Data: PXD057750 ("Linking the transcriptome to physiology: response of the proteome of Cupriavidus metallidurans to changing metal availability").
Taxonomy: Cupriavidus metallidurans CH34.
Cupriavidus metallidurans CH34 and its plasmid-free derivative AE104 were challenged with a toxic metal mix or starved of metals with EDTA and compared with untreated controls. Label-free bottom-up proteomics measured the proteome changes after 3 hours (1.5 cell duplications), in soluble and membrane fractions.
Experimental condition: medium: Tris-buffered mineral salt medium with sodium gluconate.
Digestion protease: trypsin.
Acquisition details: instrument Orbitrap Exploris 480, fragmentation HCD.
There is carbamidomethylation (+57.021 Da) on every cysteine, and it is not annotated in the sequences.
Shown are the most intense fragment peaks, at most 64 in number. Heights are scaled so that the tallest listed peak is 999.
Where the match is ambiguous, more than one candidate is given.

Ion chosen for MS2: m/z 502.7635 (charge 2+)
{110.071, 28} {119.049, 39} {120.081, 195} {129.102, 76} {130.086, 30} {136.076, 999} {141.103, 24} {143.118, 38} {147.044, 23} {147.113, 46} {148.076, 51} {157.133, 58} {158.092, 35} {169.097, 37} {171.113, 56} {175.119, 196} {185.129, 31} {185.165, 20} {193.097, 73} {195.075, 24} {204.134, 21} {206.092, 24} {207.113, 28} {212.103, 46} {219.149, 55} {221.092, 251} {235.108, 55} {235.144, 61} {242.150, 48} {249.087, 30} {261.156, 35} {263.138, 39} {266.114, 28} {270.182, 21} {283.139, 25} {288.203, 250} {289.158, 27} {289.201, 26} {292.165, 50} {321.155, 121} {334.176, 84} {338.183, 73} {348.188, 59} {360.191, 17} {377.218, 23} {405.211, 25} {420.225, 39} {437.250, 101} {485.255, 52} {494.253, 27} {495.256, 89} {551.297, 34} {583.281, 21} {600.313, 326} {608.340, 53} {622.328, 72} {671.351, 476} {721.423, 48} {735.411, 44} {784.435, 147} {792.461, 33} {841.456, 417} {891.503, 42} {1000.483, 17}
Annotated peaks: 175.12 is y1, 338.18 is y2, 437.25 is y3, 600.31 is y4, 671.35 is y5, 784.44 is y6, 841.46 is y7, 221.09 is b2, 334.18 is b3, 405.21 is b4, 158.09 is y1-NH3, 321.16 is y2-NH3, 420.23 is y3-NH3, 583.28 is y4-NH3, 193.10 is a2, 377.22 is a4, 494.25 is precursor-NH3 2+, 143.12 is internal GL-CO, 157.13 is internal LA-CO, 171.11 is internal GL, 185.13 is internal LA, 207.11 is internal AY-CO, 235.11 is internal AY, 235.14 is internal YV-CO, 242.15 is internal GLA, 263.14 is internal YV, 136.08 is Y immonium
Ranking:
1) YGLAYVYR - 99%
Modifications: none
Molecular formula: C49H69N11O12
Monoisotopic mass: 1003.5127 Da
Mass error: -0.3 ppm
Backbone bonds with an ion: 7 of 7
From protein: LysM domain-containing protein (Rmet_3566, Q1LHD8)
Location: 324-331
Measured neutral mass: 1003.512 Da
Probable co-eluting peptide: NPALLFSGGK, 2+, precursor 502.28. Ions: 147.11 is y1, 204.13 is y2, 212.10 is b2, 261.16 is y3, 283.14 is b3, 348.19 is y4, 495.26 is y5, 608.34 is y6, 721.42 is y7, 792.46 is y8